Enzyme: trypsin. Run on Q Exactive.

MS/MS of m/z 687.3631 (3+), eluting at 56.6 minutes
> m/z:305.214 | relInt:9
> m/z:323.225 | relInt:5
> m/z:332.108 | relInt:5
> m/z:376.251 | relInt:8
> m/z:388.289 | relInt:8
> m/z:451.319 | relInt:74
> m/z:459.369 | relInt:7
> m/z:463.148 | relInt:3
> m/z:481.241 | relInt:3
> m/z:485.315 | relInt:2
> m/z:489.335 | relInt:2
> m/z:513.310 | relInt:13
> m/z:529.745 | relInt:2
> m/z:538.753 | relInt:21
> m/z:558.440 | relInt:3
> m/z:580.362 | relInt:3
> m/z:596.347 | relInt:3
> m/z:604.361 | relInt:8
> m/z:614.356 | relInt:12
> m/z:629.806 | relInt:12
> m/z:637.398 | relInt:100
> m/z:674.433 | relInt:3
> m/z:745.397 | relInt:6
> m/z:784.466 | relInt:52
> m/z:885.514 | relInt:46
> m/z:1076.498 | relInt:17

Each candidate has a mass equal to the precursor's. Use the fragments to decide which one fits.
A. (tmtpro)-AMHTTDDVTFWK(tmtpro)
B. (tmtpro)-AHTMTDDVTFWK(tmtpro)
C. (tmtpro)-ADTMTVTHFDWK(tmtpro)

Select B ((tmtpro)-AHTMTDDVTFWK(tmtpro)). Ion types: b and y; matched: 9 for A, 11 for B and 3 for C.

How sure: 0.99
Assignments: cleaved tag at 305.214, internal-TDD at 332.108, b1 at 376.251, y1 at 451.319, internal-MTDD at 463.148, b6^2+ at 481.241, a2 at 485.315, b2 at 513.310, b7-18^2+ at 529.745, b7^2+ at 538.753, b3-18 at 596.347, b3 at 614.356, b9-18^2+ at 629.806, y2 at 637.398, b4 at 745.397, y3 at 784.466, y4 at 885.514, b7 at 1076.498